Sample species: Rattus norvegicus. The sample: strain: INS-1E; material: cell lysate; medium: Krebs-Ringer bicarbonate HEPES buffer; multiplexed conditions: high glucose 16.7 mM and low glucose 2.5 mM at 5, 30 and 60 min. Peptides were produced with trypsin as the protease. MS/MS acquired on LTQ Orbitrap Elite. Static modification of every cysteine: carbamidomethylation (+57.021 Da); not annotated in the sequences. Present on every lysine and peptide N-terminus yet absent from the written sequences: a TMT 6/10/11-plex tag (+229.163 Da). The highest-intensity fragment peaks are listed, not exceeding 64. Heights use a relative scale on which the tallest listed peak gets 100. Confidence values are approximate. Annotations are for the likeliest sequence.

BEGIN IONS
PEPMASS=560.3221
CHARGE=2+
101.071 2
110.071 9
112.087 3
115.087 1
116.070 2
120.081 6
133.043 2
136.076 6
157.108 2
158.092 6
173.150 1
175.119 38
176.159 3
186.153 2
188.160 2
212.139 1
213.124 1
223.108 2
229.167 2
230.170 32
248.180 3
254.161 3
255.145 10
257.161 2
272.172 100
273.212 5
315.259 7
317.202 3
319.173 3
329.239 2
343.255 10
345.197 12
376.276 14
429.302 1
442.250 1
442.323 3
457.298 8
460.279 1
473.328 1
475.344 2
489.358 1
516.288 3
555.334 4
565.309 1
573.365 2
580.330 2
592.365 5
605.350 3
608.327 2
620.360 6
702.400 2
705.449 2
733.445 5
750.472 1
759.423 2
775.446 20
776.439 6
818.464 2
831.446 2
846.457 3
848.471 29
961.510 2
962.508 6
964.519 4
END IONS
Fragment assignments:
112.087,Imm-R-NH3
120.081,Imm-F
157.108,y1-H2O
158.092,y1-NH3
175.119,y1
230.170,tag ion
257.161,y2-NH3
317.202,a1
345.197,b1
442.250,b2
555.334,b3
565.309,y5
702.400,b4
759.423,b5
775.446,y7
818.464,a6
846.457,b6
Suggested sequence: DPLFGSVR (0.90) / LNYLDPR (0.05)
Modified residues: only the fixed ones | Formula: C48[13C]4H83N12[15N]O14 | Calculated monoisotopic mass: 1118.6287 Da | Matched intensity: 32% | Bonds covered: 7 of 7 | Observed mass: 1118.630 Da